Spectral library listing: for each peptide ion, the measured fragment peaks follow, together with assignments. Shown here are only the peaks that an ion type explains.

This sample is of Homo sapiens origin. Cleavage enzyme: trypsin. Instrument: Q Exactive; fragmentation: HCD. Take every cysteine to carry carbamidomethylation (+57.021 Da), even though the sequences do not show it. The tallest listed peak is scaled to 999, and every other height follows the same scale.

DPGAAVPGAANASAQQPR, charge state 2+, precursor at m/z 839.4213
<peaks>
127.087 = 61 internal PG-CO
155.081 = 381 internal PG
175.120 = 104 y1
200.102 = 72 internal AQ
213.087 = 111 b2
226.120 = 634 internal QP
252.099 = 137 b3-H2O
270.110 = 180 b3
272.171 = 116 y2
287.134 = 95 internal SAQ
297.157 = 535 internal PGAA
323.135 = 103 b4-H2O
341.146 = 353 b4
394.174 = 190 b5-H2O
396.226 = 113 internal PGAAV
412.183 = 999 b5
483.255 = 80 a6
511.251 = 499 b6
584.292 = 81 y12++
686.355 = 126 y6
757.397 = 95 y7
871.436 = 100 y8
942.479 = 126 y9
1167.584 = 671 y12
</peaks>
P(correct): 99%